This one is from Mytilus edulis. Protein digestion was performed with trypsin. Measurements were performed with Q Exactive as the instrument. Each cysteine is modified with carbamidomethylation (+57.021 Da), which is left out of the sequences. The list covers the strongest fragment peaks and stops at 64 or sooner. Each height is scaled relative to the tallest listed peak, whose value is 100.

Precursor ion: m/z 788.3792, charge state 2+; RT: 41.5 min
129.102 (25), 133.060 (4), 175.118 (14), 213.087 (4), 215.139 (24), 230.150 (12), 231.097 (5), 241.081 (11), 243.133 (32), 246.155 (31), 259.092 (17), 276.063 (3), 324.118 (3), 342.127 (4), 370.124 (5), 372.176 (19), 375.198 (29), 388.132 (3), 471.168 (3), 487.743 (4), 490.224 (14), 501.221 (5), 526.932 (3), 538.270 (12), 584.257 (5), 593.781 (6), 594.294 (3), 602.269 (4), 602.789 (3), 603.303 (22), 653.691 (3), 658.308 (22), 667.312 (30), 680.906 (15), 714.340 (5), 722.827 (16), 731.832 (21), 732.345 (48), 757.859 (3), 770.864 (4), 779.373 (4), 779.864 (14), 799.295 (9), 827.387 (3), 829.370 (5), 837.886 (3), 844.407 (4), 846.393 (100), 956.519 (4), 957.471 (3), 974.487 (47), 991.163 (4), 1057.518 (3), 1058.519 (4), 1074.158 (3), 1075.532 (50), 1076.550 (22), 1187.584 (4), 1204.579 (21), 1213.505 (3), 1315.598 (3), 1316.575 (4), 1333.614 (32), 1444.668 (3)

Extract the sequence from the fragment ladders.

The precursor has m/z 788.3792 and charge 2+, which gives a neutral mass of 1574.744 Da.

Take water plus a proton (19.018) as the start and read the y series from the C-terminus:
y1 175.118: +156.100 = R
y2 246.155: +71.037 = A
y3 375.198: +129.043 = E
y4 490.224: +115.026 = D
y5 603.303: +113.079 = L/I
y6 732.345: +129.042 = E
y7 846.393: +114.048 = N
y8 974.487: +128.094 = K
y9 1075.532: +101.045 = T
y10 1204.579: +129.047 = E
y11 1333.614: +129.035 = E
What is left from the last y ion to MH+: 242.14 = a mass that would fit E + L/I, or K + N

b fragments, read from the N-terminus, starting with one proton (1.007):
b2 243.133: +242.126 = a mass that would fit E + L/I, or K + N
b3 372.176: +129.043 = E
b4 501.221: +129.045 = E
b5 602.269: +101.048 = T
b7 844.407: +242.138 = a mass that would fit E + L/I, or K + N

Reading, N- to C-terminus: {242.126}EETKNELDEAR (unresolved stretches are given as masses). L stands for leucine or isoleucine, which have the same mass.

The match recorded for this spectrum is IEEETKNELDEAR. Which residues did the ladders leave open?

- IE: calculated 242.127, observed 242.126
Its calculated mass is 1574.742 Da, and the precursor gives 1574.744.

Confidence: 99%
Peak annotations: 175.118 y1+; 213.087 int. ET-H2O; 215.139 a2+; 230.150 int. TK; 231.097 int. ET; 241.081 int. EE-H2O; 243.133 b2+; 246.155 y2+; 259.092 int. EE; 370.124 int. EEE-H2O; 372.176 b3+; 375.198 y3+; 388.132 int. EEE; 487.743 y8++; 490.224 y4+; 501.221 b4+; 538.270 y9++; 584.257 b5-H2O+; 593.781 y10-H2O++; 602.269 b5+; 602.789 y10++; 603.303 y5+; 658.308 y11-H2O++; 667.312 y11++; 714.340 y6-H2O+; 722.827 y12-H2O++; 731.832 y12++; 732.345 y6+; 779.373 precursor-H2O++; 779.864 precursor-NH3++; 829.370 y7-NH3+; 844.407 b7+; 846.393 y7+; 957.471 y8-NH3+; 974.487 y8+; 1057.518 y9-H2O+; 1058.519 y9-NH3+; 1075.532 y9+; 1204.579 y10+; 1315.598 y11-H2O+; 1333.614 y11+